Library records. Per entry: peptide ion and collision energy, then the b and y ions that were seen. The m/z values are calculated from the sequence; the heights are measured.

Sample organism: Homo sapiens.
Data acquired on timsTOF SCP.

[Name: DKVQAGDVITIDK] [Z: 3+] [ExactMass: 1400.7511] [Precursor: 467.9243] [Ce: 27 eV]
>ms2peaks
343.1976 [95%] = b(3)
471.2562 [69%] = b(4)
476.2715 [88%] = y(4)
542.2933 [100%] = b(5)
589.3555 [56%] = y(5)
688.4240 [88%] = y(6)
714.3417 [32%] = b(7)
803.4509 [53%] = y(7)
813.4101 [50%] = b(8)

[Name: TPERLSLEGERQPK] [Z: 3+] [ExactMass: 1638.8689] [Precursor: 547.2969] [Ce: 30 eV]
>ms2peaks
372.2242 [49%] = y(3)
399.2294 [10%] = b(7)²⁺
478.7616 [68%] = y(8)²⁺
528.3253 [34%] = y(4)
634.8333 [64%] = b(11)²⁺
656.8702 [53%] = y(11)²⁺
684.3675 [66%] = b(6)
698.8626 [100%] = b(12)²⁺
714.3893 [33%] = y(6)
769.9179 [40%] = y(13)²⁺
797.4516 [44%] = b(7)
843.4319 [60%] = y(7)
956.5160 [39%] = y(8)

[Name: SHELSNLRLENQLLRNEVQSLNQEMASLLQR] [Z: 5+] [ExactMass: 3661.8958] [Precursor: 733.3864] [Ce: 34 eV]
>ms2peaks
344.2110 [100%] = y(6)²⁺
354.1408 [75%] = b(3)
409.7313 [96%] = y(7)²⁺
416.2616 [77%] = y(3)
529.3456 [36%] = y(4)
616.3777 [37%] = y(5)
687.4148 [57%] = y(6)
711.3602 [85%] = b(12)²⁺
759.3907 [75%] = y(13)²⁺
818.4553 [55%] = y(7)
947.4979 [7%] = y(8)
959.5163 [59%] = b(16)²⁺
1237.6592 [43%] = b(21)²⁺

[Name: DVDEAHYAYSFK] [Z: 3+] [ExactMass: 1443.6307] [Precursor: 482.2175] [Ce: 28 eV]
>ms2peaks
294.1812 [62%] = y(2)
381.2133 [32%] = y(3)
458.2216 [87%] = y(7)²⁺
493.7402 [50%] = y(8)²⁺
544.2766 [13%] = y(4)
615.3137 [71%] = y(5)
615.7749 [100%] = y(10)²⁺
778.3770 [45%] = y(6)
901.3687 [16%] = b(8)
915.4359 [34%] = y(7)

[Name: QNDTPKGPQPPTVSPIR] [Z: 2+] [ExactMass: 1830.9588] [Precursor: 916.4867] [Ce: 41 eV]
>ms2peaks
684.3311 [80%] = b(6)
741.3526 [100%] = b(7)
769.4567 [77%] = y(7)
866.5094 [66%] = y(8)
1148.6422 [59%] = y(11)
1474.8376 [14%] = y(14)

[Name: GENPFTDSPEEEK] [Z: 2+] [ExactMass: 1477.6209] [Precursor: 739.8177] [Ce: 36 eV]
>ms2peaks
301.1143 [76%] = b(3)
398.1670 [100%] = b(4)
405.1980 [95%] = y(3)
534.2406 [48%] = y(4)
545.2354 [93%] = b(5)
631.2933 [10%] = y(5)
646.2831 [85%] = b(6)
718.3254 [48%] = y(6)
833.3523 [57%] = y(7)
848.3421 [62%] = b(8)
934.4000 [73%] = y(8)
1081.4684 [69%] = y(9)
1178.5211 [48%] = y(10)

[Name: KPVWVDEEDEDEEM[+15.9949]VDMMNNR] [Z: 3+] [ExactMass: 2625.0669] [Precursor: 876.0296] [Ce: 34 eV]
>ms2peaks
403.2048 [69%] = y(3)
513.7119 [97%] = y(8)²⁺
534.2453 [73%] = y(4)
610.3712 [42%] = b(5)
642.7545 [76%] = y(10)²⁺
665.2858 [42%] = y(5)
671.7935 [63%] = b(11)²⁺
736.3148 [73%] = b(12)²⁺
780.3127 [45%] = y(6)
800.8361 [58%] = b(13)²⁺
854.4407 [53%] = b(7)
874.3538 [100%] = b(14)²⁺
879.3811 [45%] = y(7)
886.8240 [54%] = y(14)²⁺
981.4015 [58%] = b(16)²⁺
1026.4165 [36%] = y(8)
1046.9218 [35%] = b(17)²⁺

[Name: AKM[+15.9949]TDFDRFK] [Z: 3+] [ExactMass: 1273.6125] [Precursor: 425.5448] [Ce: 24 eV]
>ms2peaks
356.6925 [88%] = y(5)²⁺
450.2823 [80%] = y(3)
464.7298 [77%] = y(7)²⁺
538.2475 [100%] = y(8)²⁺
563.2494 [59%] = b(5)
565.3093 [57%] = y(4)
602.2950 [55%] = y(9)²⁺
712.3777 [17%] = y(5)
827.4046 [34%] = y(6)
928.4523 [31%] = y(7)

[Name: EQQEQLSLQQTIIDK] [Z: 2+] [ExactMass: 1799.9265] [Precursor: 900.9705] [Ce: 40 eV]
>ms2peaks
258.1085 [50%] = b(2)
262.1397 [52%] = y(2)
375.2238 [89%] = y(3)
488.3079 [80%] = y(4)
515.2096 [63%] = b(4)
589.3555 [98%] = y(5)
643.2682 [28%] = b(5)
717.4141 [91%] = y(6)
756.3522 [98%] = b(6)
843.3843 [63%] = b(7)
845.4727 [82%] = y(7)
958.5568 [81%] = y(8)
1045.5887 [100%] = y(9)
1158.6729 [59%] = y(10)

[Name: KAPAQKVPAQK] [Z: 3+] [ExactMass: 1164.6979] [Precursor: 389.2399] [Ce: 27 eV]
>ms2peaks
275.1714 [18%] = y(2)
297.1921 [15%] = b(3)
335.7159 [20%] = y(6)²⁺
346.2085 [33%] = y(3)
368.2292 [21%] = b(4)
435.2638 [20%] = y(8)²⁺
443.2613 [100%] = y(4)
446.2742 [22%] = b(9)²⁺
483.7902 [22%] = y(9)²⁺
496.2878 [17%] = b(5)
510.3035 [15%] = b(10)²⁺
542.3297 [15%] = y(5)
624.3828 [21%] = b(6)
670.4246 [12%] = y(6)
723.4512 [14%] = b(7)
798.4832 [6%] = y(7)
820.5040 [11%] = b(8)
869.5203 [11%] = y(8)

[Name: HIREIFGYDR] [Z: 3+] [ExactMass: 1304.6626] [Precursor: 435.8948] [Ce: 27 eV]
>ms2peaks
268.6506 [100%] = b(4)²⁺
325.1927 [68%] = b(5)²⁺
427.2376 [98%] = b(7)²⁺
453.2092 [83%] = y(3)
510.2307 [62%] = y(4)
528.2671 [66%] = y(8)²⁺
536.2939 [39%] = b(4)
566.2827 [98%] = b(9)²⁺
584.8091 [58%] = y(9)²⁺
649.3780 [31%] = b(5)
657.2991 [34%] = y(5)
796.4464 [34%] = b(6)
853.4679 [37%] = b(7)